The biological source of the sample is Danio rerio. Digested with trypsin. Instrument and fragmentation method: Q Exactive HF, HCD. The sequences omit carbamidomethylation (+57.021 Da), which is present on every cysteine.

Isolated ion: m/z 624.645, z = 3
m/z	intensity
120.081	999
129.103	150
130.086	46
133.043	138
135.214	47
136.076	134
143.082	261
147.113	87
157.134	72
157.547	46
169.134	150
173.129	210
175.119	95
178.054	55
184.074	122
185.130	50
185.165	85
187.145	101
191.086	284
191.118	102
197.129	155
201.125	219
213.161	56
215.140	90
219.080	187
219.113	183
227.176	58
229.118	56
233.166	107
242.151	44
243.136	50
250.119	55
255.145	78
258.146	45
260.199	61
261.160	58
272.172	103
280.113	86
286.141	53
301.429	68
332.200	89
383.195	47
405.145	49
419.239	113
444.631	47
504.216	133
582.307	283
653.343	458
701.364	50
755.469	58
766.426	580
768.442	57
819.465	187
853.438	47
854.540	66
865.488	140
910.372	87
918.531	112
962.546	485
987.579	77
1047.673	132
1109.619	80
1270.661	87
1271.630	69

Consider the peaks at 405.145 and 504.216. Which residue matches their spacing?
Taking the difference yields 99.071, in agreement with valine (V), residue mass 99.068.

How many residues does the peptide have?
16 residues in total.

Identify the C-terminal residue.
R, arginine.

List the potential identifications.
SMADVVCFPVIAYFPR (0.99)

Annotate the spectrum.
175.119 (y1), 272.172 (y2), 419.239 (y3), 582.307 (y4), 653.343 (y5), 766.426 (y6), 865.488 (y7), 962.546 (y8), 1109.619 (y9), 219.080 (b2), 405.145 (b4), 504.216 (b5), 910.372 (b8), 255.145 (y2-NH3), 191.086 (a2), 157.134 (int(IA-CO)), 169.134 (int(PV-CO)), 185.130 (int(IA)), 185.165 (int(VI-CO)), 197.129 (int(PV)), 213.161 (int(VI)), 286.141 (int(ADV)), 120.081 (F immonium), 133.043 (C(cam) immonium), 136.076 (Y immonium)

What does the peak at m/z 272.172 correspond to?
mz=272.172; ion=y2; description=the last 2 residues (PR), charge 1+

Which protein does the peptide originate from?
Glutathione S-transferase rho (gstr, Q1L907), residues 166 to 181.

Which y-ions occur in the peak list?
y1, y2, y3, y4, y5, y6, y7, y8 and y9.

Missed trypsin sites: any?
No, none.